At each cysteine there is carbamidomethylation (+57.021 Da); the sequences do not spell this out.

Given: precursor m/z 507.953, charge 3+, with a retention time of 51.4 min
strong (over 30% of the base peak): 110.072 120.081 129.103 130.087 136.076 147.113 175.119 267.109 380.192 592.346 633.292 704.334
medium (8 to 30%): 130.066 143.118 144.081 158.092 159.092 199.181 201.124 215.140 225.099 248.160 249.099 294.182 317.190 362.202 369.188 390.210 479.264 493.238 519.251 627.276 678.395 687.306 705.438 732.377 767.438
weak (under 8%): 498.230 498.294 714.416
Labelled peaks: y1 +R = 175.119; y3 +QS = 390.210; y4 +E = 519.251; y5 +N = 633.292; y6 +A = 704.334; b2 +EH = 267.109; b3 +I = 380.192; b4 +V = 479.264; b5 +L = 592.346; b6 +L = 705.438; y1-NH3 = 158.092; y6-NH3 = 687.306; b2-H2O = 249.099; imm H = 110.072
Proposed peptide: EHIVLLLANEQSR - 99%
Theoretical neutral mass: 1520.8311 Da
Order not fixed by the main ion series: E1-H2, Q11-S12

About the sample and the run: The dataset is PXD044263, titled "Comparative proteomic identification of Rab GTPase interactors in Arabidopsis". The origin of the sample is Arabidopsis thaliana. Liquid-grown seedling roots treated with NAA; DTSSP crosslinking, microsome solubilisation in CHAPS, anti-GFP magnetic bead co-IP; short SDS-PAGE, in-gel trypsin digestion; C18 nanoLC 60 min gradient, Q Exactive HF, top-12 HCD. Sample conditions: strain: Col-0; material: roots; treatment: naphthyl acetic acid; dose: 5 µM; time: 3 days after treatment (17 days growth); medium: 0.3x Murashige and Skoog, 1% sucrose, liquid; extract: anti-GFP co-immunoprecipitation of crosslinked microsomes. Enzyme: trypsin.